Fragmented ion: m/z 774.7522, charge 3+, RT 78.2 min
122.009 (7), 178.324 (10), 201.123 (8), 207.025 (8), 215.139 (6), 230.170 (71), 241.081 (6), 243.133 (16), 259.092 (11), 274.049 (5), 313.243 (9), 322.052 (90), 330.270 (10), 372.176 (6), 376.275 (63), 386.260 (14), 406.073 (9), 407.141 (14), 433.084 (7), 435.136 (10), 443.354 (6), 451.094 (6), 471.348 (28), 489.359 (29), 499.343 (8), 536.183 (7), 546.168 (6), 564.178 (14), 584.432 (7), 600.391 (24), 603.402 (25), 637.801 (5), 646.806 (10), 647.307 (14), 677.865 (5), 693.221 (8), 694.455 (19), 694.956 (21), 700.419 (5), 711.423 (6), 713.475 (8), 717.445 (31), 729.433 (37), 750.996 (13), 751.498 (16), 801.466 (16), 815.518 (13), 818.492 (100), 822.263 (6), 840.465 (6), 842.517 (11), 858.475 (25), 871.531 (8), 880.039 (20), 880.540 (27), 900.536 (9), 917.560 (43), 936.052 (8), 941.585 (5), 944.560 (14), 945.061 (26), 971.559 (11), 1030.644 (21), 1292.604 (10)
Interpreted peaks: [(818.492, "y5"), (322.052, "b3"), (230.170, "tag ion"), (376.275, "y1"), (917.560, "y6"), (729.433, "int EELK(+229.16)"), (717.445, "y4"), (489.359, "y2"), (471.348, "y2-H2O"), (880.540, "y11²⁺ isotope"), (945.061, "y12²⁺ isotope"), (603.402, "y3"), (600.391, "int ELK(+229.16)"), (1030.644, "y7"), (694.956, "y8²⁺ isotope"), (880.039, "y11²⁺"), (694.455, "y8²⁺"), (751.498, "y9²⁺ isotope"), (801.466, "y5-NH3"), (243.133, "int LE"), (944.560, "y12²⁺"), (647.307, "b9²⁺ isotope"), (407.141, "a4"), (564.178, "b5"), (750.996, "y9²⁺"), (815.518, "y10²⁺"), (259.092, "int EE"), (435.136, "b4"), (646.806, "b9²⁺"), (1292.604, "b9"), (900.536, "y6-NH3"), (207.025, "b2"), (693.221, "b6"), (201.123, "int VT"), (871.531, "y11-NH3²⁺"), (936.052, "y12-NH3²⁺"), (713.475, "int ELK(+229.16)I"), (584.432, "int LK(+229.16)I"), (122.009, "a1"), (536.183, "a5"), (372.176, "int LEE"), (215.139, "int LE-CO"), (822.263, "b7"), (241.081, "int EE-H2O"), (546.168, "b5-H2O"), (637.801, "b9-H2O²⁺"), (700.419, "y4-NH3")]
Suggested sequence: C(+45.99)GDLEEELK(+229.16)IVTNNLK(+229.16), confident, 99%
Mods: methylthio (MMTS) blocking on C1, a TMT 6/10/11-plex tag on K9 and a TMT 6/10/11-plex tag on K16; Molecular formula: C94[13C]8H174N22[15N]2O32S2; Calculated monoisotopic mass: 2321.2376 Da; Precursor error: -1.2 ppm; Intensity explained: 86%; Bond coverage: 14 of 15

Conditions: The sample analysed here came from Mus musculus. The digest was prepared with trypsin. Acquisition was done on Orbitrap Fusion Lumos.